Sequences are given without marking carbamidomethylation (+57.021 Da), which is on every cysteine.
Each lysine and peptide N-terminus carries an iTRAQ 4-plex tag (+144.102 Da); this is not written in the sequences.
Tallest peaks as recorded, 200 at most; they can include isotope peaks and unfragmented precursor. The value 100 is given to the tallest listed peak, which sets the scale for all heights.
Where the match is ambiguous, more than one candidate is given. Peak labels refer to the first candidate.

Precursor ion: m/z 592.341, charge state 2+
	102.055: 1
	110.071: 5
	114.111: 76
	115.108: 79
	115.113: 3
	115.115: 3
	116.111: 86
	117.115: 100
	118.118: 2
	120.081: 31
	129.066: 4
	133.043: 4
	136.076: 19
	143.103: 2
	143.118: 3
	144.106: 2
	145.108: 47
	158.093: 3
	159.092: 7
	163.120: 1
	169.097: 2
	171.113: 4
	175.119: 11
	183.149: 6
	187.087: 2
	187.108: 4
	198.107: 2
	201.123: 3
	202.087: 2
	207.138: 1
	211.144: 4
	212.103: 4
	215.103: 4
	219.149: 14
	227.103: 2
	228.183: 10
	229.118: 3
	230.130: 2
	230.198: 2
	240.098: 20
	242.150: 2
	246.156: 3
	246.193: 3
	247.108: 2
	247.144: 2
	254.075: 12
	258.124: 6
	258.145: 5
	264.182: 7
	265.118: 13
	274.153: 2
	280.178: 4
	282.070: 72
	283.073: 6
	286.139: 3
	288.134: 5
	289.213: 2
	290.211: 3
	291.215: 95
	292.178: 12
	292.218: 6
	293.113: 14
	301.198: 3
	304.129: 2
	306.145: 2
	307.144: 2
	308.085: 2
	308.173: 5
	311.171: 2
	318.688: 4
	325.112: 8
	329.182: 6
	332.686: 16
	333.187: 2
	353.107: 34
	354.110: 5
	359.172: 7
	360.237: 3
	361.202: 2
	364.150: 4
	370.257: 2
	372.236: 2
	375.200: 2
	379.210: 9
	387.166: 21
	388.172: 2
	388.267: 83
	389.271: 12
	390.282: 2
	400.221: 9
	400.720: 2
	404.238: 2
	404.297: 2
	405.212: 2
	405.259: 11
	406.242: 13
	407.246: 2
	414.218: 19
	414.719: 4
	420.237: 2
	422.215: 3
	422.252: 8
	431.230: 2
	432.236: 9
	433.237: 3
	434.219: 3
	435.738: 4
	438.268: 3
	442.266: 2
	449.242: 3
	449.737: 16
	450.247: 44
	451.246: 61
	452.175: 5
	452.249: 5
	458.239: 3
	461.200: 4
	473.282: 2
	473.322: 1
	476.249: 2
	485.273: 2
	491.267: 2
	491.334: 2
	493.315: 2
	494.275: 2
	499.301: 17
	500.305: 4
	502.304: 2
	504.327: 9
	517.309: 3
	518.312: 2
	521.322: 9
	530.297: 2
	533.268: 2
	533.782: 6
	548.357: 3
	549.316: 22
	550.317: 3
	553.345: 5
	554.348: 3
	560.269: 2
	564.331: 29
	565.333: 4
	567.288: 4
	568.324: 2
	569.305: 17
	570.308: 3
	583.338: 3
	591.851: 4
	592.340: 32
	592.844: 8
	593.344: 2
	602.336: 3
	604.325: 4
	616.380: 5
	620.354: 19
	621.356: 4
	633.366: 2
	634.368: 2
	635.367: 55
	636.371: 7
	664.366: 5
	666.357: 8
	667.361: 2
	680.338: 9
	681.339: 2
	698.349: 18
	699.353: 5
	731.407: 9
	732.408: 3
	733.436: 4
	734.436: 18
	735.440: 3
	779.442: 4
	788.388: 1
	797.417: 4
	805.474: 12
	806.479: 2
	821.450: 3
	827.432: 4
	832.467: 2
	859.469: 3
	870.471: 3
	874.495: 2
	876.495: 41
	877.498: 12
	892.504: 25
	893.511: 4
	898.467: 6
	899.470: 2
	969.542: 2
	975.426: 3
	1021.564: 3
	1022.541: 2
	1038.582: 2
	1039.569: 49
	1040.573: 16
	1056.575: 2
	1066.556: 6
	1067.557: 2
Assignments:
y1 +K 291.215
y2 +C 451.246
y3 +L 564.331
y4 +A 635.367
y5 +V 734.436
y6 +A 805.474
y7 +S 892.504
b1 +F 292.178
b2 +S 379.210
b3 +A 450.247
b4 +V 549.316
b5 +A 620.354
b6 +L 733.436
y2-H2O 433.237
y2-NH3 434.219
y7-H2O 874.495
b2-H2O 361.202
b3-H2O 432.236
a1 264.182
a3 422.252
a4 521.322
parent-H2O++ 583.338
parent++ 592.340
AVA internal 242.150
SAV internal 258.145
SAVA internal 329.182
F immonium 120.081
C(cam) immonium 133.043
intact tag 145.108
reporter ion 114.111
reporter ion 115.108
reporter ion 115.113
reporter ion 115.115
reporter ion 116.111
reporter ion 117.115
reporter ion 13C 118.118
y1 13C 292.218
y2 13C 452.249
b4 13C 550.317
y3 13C 565.333
parent++ 13C 592.844
parent++ 13C2 593.344
b5 13C 621.356
y4 13C 636.371
y5 13C 735.440
y6 13C 806.479
y7 13C 893.511
Possible sequences: {"FSAVALCK": 0.99}
Mods: only the fixed ones | Theoretical neutral mass: 1182.6675 Da | Matched intensity: 50% | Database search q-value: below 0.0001 | Protein match: Ubiquitin carboxyl-terminal hydrolase isozyme L1 (Uchl1, Q9R0P9) | Protein positions: 214-221 | Protein's organism: Mus musculus | Measured neutral mass: 1182.667 Da | Order not shown by the fragments: none

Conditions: organism=Mus musculus. The sample: material: sperm; itraq mix: Cmtm4 knockout and wild type. The peptides come from proteins digested with trypsin. The mass spectrometer was Q Exactive.